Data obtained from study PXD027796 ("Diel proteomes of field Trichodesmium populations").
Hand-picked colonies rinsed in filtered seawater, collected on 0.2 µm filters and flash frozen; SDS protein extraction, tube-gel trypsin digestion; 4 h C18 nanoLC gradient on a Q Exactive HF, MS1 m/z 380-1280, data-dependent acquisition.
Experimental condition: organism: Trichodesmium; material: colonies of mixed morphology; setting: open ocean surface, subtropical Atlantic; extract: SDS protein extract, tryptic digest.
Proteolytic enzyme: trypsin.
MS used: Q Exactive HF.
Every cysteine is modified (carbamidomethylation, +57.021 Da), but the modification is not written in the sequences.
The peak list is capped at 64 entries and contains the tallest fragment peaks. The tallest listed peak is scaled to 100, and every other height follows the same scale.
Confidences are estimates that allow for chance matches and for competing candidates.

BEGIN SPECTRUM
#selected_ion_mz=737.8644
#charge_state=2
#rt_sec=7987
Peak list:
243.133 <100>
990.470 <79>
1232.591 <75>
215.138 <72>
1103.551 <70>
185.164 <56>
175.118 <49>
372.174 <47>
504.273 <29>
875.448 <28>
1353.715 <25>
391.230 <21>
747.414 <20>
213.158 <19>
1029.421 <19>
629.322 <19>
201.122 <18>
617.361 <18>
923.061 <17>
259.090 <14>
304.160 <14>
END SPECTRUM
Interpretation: LEELDEELSIER
Assignment confidence: very strong, 99%
PTMs: none; Theoretical neutral mass: 1473.7199 Da; Matched intensity: 76%; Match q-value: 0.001; Precursor neutral mass: 1473.714 Da; Stretches of unproven order: L1-E2, S9-I10
Matched peaks: y1 at 175.118; y2 at 304.160; y4 at 504.273; y5 at 617.361; y7 at 875.448; y8 at 990.470; y9 at 1103.551; y10 at 1232.591; b2 at 243.133; b3 at 372.174; a2 at 215.138; int LS at 201.122; int EE at 259.090